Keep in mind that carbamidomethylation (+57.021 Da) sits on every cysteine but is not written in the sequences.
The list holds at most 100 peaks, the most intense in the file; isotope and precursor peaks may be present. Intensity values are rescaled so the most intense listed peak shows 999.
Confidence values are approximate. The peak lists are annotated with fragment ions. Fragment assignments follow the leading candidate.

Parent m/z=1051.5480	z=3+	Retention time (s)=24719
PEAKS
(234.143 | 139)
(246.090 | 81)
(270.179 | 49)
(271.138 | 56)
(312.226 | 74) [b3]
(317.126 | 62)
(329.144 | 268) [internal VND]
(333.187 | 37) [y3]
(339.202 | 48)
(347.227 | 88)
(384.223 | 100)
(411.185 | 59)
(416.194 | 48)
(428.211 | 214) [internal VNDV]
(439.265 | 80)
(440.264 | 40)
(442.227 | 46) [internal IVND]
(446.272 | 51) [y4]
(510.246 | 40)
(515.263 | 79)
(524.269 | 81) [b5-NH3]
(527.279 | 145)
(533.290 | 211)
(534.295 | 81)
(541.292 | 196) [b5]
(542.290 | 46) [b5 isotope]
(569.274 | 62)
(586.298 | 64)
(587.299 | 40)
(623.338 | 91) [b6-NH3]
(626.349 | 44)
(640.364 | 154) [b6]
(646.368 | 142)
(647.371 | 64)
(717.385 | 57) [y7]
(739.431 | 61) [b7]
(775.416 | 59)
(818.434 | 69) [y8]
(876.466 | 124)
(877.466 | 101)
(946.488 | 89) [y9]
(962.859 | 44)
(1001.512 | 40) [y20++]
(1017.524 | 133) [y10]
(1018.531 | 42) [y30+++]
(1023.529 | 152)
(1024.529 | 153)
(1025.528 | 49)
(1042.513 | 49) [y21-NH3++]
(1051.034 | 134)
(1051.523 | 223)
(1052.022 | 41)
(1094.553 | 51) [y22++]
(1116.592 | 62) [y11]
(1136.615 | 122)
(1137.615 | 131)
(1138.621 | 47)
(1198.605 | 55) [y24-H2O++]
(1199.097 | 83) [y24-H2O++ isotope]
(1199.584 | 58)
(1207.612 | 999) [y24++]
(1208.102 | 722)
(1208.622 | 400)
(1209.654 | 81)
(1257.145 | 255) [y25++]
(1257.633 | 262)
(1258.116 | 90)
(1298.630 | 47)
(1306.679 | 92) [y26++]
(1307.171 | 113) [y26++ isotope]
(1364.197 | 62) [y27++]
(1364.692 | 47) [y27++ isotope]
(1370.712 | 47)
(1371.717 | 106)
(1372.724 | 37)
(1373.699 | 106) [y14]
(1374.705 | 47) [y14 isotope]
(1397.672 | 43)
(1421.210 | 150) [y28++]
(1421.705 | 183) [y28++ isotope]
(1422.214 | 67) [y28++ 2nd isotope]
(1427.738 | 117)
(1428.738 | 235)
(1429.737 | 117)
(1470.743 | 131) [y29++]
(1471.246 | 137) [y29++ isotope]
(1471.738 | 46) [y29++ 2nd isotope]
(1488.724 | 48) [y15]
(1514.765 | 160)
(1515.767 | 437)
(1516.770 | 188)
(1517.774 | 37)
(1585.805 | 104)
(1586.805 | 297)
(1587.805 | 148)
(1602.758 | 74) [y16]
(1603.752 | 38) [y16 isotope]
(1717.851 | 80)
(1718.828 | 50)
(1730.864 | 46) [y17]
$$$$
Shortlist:
1. VIVNDVVPESVSALKNDGAEVAQTAAELASR (0.99)
PTMs: none
Formula: C134H226N38O49
Precursor error: -4.4 ppm
Protein: 3-hydroxyisobutyrate dehydrogenase, mitochondrial (TRIADDRAFT_50898, B3S8J7)
Position in protein: 16-46
Measured neutral mass: 3151.622 Da
Likely also present: LGVNMASGYALFTEIGEISK [z=2] - 234.14 -> y2; 270.18 -> b3; 347.23 -> y3; 384.22 -> b4; 515.26 -> b5; 533.29 -> y5; 586.30 -> b6; 775.42 -> y7; 876.47 -> y8; 1023.53 -> y9; 1136.62 -> y10; 1370.71 -> y12; 1427.74 -> y13; 1514.77 -> y14; 1585.81 -> y15

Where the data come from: Sample from Trichoplax sp. H2. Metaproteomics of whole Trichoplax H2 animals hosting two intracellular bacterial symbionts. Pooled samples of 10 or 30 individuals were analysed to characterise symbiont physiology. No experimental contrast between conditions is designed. Sample conditions: material: whole animals. Digestion of the proteins employed trypsin. Mass spectrometer Q Exactive, fragmentation HCD.